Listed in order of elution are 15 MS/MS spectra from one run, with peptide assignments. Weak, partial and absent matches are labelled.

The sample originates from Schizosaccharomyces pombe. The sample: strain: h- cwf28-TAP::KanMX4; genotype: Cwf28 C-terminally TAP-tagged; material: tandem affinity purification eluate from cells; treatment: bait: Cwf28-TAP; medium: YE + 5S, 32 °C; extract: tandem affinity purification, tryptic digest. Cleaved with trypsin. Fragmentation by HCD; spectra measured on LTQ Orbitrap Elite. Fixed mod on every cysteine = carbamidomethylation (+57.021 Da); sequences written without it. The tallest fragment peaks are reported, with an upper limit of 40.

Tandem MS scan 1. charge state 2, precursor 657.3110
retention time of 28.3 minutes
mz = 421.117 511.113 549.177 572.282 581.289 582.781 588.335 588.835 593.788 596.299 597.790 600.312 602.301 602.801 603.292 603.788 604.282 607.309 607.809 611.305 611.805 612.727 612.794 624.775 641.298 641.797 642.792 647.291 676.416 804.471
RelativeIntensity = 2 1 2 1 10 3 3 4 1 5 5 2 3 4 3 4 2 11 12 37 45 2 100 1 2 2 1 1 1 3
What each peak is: none made
Peptide matches: unknown
Neutral mass: 1312.607 Da

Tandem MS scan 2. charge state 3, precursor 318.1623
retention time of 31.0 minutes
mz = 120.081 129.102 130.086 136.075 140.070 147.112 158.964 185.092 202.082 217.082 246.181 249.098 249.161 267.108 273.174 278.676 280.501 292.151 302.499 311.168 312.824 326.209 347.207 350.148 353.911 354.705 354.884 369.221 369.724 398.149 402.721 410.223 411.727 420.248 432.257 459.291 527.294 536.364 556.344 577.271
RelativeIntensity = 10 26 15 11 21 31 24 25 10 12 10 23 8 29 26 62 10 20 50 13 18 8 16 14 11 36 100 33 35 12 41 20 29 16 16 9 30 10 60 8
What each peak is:
Imm-Y	136.075
a2	217.082
y4^2	273.174
y5^2	354.705
y6-H2O^2	410.223
y3	432.257
Peptide matches:
  DEYIEKR 0.90
Neutral mass: 951.465 Da

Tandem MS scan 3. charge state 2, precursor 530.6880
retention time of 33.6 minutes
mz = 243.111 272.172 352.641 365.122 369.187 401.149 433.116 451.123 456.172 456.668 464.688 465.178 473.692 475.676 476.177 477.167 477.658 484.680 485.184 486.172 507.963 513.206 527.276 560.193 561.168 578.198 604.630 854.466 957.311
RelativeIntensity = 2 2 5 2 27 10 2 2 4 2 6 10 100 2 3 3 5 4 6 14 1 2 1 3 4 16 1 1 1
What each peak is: none made
Peptide matches: no confident match
Neutral mass: 1059.361 Da

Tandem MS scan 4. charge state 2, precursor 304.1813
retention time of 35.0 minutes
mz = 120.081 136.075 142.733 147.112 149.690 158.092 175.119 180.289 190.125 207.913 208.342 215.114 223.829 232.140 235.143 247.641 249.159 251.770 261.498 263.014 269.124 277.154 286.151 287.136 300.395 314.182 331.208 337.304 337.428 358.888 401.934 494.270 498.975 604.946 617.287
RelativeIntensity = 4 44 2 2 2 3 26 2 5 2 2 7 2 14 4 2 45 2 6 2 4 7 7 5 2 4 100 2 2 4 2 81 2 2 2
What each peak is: none made
Peptide matches: unknown
Neutral mass: 606.348 Da

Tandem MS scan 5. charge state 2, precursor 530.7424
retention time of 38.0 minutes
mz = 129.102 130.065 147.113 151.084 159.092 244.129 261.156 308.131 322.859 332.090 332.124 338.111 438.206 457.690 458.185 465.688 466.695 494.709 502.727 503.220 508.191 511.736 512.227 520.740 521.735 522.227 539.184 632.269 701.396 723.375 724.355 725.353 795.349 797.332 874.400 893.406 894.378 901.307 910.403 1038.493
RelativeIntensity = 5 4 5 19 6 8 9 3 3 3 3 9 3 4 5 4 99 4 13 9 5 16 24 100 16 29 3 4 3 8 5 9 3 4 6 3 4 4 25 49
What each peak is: none made
Peptide matches: unknown
Neutral mass: 1059.470 Da

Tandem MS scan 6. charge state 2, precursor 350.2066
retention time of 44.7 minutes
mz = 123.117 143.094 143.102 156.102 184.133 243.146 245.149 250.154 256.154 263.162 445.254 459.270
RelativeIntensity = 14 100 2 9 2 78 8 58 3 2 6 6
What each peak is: none made
Peptide matches: unknown
Neutral mass: 698.399 Da

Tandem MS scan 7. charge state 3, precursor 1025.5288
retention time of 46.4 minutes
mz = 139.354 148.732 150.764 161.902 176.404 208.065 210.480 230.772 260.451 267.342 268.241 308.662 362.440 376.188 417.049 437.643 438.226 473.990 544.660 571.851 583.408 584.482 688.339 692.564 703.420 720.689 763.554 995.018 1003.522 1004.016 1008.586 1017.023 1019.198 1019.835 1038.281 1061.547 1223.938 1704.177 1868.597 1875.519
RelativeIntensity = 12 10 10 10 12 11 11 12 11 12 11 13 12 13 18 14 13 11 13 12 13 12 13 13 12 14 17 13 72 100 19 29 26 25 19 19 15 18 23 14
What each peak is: none made
Peptide matches: not identified
Neutral mass: 3073.565 Da

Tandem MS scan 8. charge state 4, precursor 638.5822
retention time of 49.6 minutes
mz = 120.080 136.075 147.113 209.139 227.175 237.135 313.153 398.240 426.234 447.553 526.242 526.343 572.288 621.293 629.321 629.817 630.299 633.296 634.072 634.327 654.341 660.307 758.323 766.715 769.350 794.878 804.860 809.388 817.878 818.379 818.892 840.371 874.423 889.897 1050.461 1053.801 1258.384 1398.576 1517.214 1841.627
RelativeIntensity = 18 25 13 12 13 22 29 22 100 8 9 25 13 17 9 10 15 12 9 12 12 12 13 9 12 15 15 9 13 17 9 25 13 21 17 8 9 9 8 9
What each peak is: none made
Peptide matches: no peptide assigned
Neutral mass: 2550.300 Da

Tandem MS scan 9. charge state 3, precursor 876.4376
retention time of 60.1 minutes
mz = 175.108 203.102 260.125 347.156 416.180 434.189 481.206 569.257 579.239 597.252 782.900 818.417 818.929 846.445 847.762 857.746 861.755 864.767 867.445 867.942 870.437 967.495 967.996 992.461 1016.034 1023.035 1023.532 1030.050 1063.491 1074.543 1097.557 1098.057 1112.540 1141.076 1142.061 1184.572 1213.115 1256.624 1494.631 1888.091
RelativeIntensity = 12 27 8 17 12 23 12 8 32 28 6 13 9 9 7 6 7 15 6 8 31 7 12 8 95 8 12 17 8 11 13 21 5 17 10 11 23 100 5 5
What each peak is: none made
Peptide matches: not identified
Neutral mass: 2626.291 Da

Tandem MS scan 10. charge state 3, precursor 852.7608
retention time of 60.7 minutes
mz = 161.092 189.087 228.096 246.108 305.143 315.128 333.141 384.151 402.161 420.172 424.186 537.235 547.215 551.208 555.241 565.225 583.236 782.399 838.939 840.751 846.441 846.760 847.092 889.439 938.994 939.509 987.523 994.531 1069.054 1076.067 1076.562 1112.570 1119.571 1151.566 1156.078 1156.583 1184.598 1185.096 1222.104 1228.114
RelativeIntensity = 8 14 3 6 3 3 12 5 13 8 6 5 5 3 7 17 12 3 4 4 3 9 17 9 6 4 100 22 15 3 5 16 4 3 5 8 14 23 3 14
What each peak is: none made
Peptide matches: none found
Neutral mass: 2555.261 Da

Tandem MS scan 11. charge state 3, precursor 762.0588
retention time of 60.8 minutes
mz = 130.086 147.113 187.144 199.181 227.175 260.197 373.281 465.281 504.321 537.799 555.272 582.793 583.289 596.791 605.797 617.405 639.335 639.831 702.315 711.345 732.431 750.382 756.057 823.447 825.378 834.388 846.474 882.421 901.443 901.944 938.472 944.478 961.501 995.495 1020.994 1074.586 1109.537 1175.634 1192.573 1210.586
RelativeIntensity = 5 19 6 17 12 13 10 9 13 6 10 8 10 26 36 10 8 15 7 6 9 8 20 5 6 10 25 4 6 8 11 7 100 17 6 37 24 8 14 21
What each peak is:
y1-NH3	130.086
y1	147.113
y3^2	187.144
a2	199.181
b2	227.175
y2	260.197
y3	373.281
b4	465.281
y4	504.321
y9^2	537.799
b11-NH3^2	596.791
y5	617.405
y6	732.431
parent-NH3^3	756.057
b7	823.447
b15-NH3^2	825.378
y7	846.474
y16-NH3^2	901.443
y16-NH3^2 isotope	901.944
y8-NH3	944.478
y8	961.501
y9	1074.586
y10	1175.634
b11-NH3	1192.573
Peptide matches:
  IITHPNFNGNTLDNDIMLIK selected as M+1 0.90
Neutral mass: 2283.155 Da (M+1 peak)

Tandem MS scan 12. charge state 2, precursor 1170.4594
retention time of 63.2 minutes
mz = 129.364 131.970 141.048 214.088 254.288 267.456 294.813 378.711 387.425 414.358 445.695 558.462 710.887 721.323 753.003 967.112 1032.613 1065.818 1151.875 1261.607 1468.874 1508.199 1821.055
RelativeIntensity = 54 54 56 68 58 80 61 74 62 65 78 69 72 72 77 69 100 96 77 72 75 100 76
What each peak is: none made
Peptide matches: unknown
Neutral mass: 2338.904 Da

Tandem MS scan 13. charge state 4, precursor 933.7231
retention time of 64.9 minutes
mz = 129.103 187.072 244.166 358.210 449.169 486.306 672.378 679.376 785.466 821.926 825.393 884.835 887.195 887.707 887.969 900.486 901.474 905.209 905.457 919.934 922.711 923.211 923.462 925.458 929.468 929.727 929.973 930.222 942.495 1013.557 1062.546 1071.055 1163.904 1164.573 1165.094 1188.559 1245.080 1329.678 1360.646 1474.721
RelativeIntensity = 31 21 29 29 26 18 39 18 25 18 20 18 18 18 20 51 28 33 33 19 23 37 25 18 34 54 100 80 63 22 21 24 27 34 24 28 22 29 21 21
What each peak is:
y1-H2O	129.103
b2	187.072
y2	244.166
y3	358.210
b4	449.169
y4	486.306
y5	672.378
y6	785.466
b15^2	825.393
y7	900.486
y16^2	942.495
b22^2	1188.559
Peptide matches:
  DAFDVNQRPTFLGMGAKPVDSELTELDIWKNPK 0.90
Neutral mass: 3730.863 Da

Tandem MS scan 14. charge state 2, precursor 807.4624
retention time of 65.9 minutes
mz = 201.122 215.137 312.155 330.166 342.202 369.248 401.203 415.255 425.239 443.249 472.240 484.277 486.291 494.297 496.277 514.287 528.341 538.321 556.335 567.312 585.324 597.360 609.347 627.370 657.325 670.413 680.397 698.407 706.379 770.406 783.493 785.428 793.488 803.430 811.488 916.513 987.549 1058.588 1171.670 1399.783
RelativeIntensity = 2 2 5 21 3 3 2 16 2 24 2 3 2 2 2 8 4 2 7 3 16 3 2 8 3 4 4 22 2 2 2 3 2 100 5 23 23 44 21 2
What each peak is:
b2	215.137
b3-H2O	312.155
b3	330.166
internal DII	342.202
internal IIAA	369.248
a4	415.255
b4-H2O	425.239
b4	443.249
y4	494.297
a5	528.341
b5-H2O	538.321
b5	556.335
b6	627.370
internal PPDAYL	657.325
a7	670.413
b7-H2O	680.397
b7	698.407
y6	706.379
a8	783.493
b8-H2O	793.488
y7	803.430
b8	811.488
y8	916.513
y9	987.549
y10	1058.588
y11	1171.670
y13	1399.783
Peptide matches:
  LTDIIAAIPPDAYLK 0.99
Neutral mass: 1612.910 Da

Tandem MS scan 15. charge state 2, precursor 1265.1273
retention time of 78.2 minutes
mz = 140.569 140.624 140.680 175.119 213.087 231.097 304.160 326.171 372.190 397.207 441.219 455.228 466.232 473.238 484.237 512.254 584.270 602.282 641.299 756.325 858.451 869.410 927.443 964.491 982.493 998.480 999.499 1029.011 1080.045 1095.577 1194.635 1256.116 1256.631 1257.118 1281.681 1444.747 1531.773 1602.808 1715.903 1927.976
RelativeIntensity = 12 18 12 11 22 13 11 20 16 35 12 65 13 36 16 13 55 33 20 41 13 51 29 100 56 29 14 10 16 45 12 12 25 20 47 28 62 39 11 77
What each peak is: none made
Peptide matches: none found
Neutral mass: 2528.240 Da